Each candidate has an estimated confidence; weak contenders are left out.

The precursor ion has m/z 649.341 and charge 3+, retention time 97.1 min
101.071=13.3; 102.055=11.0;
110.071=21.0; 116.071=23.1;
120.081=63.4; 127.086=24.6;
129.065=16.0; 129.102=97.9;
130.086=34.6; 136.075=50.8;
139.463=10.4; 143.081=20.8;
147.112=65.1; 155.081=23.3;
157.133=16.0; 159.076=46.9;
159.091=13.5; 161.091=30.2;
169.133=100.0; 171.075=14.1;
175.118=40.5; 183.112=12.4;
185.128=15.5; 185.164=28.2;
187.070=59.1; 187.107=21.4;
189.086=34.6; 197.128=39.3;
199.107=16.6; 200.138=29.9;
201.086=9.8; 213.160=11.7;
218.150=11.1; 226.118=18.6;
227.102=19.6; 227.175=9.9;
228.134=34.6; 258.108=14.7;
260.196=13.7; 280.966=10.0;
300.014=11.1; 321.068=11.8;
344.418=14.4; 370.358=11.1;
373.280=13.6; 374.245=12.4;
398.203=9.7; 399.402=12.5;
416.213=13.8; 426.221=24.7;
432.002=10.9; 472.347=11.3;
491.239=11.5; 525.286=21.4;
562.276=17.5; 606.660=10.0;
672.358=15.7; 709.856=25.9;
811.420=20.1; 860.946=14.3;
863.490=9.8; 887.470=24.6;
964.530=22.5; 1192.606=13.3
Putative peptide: AGPVEAAEEKTEFDVILK [almost certain]
Modified residues: none
Intensity explained: 28%
Bonds covered: 9 of 17
Source protein: Large ribosomal subunit protein bL12 (rplL, P0A7K4)
Residues: 43-60
Neutral mass: 1945.001 Da
Peak annotations: 101.071 a2 | 102.055 imm. E | 120.081 imm. F | 129.065 b2 | 129.102 y1-H2O | 130.086 y1-NH3 | 147.112 y1 | 226.118 b3 | 260.196 y2 | 373.280 y3 | 472.347 y4 | 811.420 y14++ | 860.946 y15++ | 863.490 y7 | 964.530 y8

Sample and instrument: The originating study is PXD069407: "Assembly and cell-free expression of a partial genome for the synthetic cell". A multicistronic plasmid carrying several genes relevant to a synthetic cell, forming a partial minimal genome, was expressed in the recombinant PURE cell-free system. The sample: material: cell-free expression reaction (PURE system); time: 16 h at 37 °C; extract: tryptic digest. Proteins were proteolysed with trypsin. Acquisition was done on Q Exactive.